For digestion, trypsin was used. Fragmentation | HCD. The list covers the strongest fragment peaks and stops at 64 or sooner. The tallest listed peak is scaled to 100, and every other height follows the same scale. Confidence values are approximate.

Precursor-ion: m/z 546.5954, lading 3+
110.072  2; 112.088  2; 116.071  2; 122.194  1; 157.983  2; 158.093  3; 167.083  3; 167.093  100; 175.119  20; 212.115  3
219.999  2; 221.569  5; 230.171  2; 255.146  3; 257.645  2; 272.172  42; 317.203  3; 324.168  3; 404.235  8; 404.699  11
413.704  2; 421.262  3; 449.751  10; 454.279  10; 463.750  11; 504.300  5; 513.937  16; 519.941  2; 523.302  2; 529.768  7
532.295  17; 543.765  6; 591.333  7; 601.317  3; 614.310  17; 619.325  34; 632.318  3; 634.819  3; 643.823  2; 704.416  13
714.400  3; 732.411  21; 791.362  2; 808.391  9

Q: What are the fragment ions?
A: 619.325 = b4 | 732.411 = b5 | 175.119 = y1 | 532.295 = b3 | 513.937 = parent-H3PO4 3+ | 704.416 = a5 | 404.699 = y6-H3PO4 2+ | 808.391 = y6-H3PO4 | 404.235 = b2 | 591.333 = a4 | 504.300 = a3 | 601.317 = b4-H2O | 317.203 = b1 | 158.093 = y1-NH3 | 714.400 = b5-H2O | 230.171 = whole tag | 112.088 = imm(R-NH3)

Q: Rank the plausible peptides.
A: (+229.16)-SSQSLLNS(+79.97)RT(+79.97)R (confidence 0.99)